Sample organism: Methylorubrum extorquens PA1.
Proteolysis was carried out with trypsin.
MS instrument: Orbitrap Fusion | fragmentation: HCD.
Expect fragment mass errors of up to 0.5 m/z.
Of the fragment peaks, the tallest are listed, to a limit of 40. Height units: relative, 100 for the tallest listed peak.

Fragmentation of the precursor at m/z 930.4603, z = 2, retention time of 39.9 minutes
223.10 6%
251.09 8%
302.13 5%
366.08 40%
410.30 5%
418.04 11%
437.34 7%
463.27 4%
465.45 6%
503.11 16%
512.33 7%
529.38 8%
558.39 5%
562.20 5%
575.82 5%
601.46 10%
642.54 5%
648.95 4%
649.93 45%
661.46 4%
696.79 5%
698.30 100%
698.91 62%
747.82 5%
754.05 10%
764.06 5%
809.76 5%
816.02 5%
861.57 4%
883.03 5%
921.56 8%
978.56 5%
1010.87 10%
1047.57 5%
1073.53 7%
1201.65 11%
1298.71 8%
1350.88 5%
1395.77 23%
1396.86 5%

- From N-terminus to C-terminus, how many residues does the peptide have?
  18 residues.

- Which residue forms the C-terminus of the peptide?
  Arginine, R.

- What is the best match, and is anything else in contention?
  SYDVPPPGGESLKDTAAR - 0.99

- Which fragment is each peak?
  661.46 [y6], 861.57 [y8 +SL], 1047.57 [y10 +GE], 1201.65 [y12 +PG], 601.46 [y12++], 1298.71 [y13 +P], 649.93 [y13++], 1395.77 [y14 +P], 698.30 [y14++], 251.09 [b2 +SY], 366.08 [b3 +D], 562.20 [b5 +VP], 223.10 [a2], 437.34 [a4], 921.56 [parent-H2O++], 1396.86 [y14 13C]

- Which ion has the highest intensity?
  m/z 698.30 is assigned as y14++, that is, the last 14 residues (PPPGGESLKDTAAR), charge 2+.

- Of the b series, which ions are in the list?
  b2, b3 and b5.

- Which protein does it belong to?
  2,3-bisphosphoglycerate-dependent phosphoglycerate mutase (gpmA, A9W5P5), residues 117 to 134.